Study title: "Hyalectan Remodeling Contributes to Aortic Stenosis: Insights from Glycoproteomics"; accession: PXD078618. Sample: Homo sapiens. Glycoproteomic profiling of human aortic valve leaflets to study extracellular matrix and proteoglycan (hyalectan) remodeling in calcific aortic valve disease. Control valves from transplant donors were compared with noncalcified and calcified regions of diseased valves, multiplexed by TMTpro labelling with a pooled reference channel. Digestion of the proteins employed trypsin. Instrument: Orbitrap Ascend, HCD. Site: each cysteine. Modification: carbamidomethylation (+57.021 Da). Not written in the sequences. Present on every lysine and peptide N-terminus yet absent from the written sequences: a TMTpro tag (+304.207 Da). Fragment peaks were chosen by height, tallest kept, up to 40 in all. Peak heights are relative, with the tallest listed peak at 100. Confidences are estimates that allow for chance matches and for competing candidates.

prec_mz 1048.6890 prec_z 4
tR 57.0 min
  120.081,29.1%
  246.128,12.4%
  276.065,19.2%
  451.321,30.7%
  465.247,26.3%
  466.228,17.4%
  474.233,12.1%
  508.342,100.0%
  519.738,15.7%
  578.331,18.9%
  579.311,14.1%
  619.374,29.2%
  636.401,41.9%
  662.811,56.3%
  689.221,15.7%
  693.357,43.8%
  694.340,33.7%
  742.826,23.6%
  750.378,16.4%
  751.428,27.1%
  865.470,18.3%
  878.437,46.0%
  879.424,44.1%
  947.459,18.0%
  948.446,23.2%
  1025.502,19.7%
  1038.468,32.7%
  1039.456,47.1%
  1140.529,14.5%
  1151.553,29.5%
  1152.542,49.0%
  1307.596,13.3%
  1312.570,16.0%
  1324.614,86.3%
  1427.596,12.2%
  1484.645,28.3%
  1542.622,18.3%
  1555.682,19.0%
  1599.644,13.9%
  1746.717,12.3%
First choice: CIDGQ[Deamidated]CICDDGFTGEDCSQLACPSDCNDQGK
Certainty: fairly high
Modified residues: deamidation on Q5; Mass error: +2.0 ppm; Cleavages seen: 22 of 30; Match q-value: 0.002; Source protein: Tenascin (TNC, P24821); Position in protein: 200-230; Species: Homo sapiens; Neutral mass: 4190.727 Da; Stretches of unproven order: T13-L20, P23-S24
Ion assignments:
m/z 120.081: imm(F)
m/z 276.065: int. CD
m/z 451.321: y1
m/z 465.247: b1
m/z 508.342: y2
m/z 578.331: b2
m/z 619.374: y3-NH3
m/z 636.401: y3
m/z 662.811: y9++
m/z 689.221: int. PSDCND
m/z 693.357: b3
m/z 742.826: y10++
m/z 750.378: b4
m/z 751.428: y4
m/z 865.470: y5
m/z 879.424: b5
m/z 1025.502: y6
m/z 1039.456: b6
m/z 1140.529: y7
m/z 1152.542: b7
m/z 1307.596: y9-NH3
m/z 1312.570: b8
m/z 1324.614: y9
m/z 1427.596: b9
m/z 1484.645: y10
m/z 1542.622: b10
m/z 1555.682: y11
m/z 1599.644: b11
m/z 1746.717: b12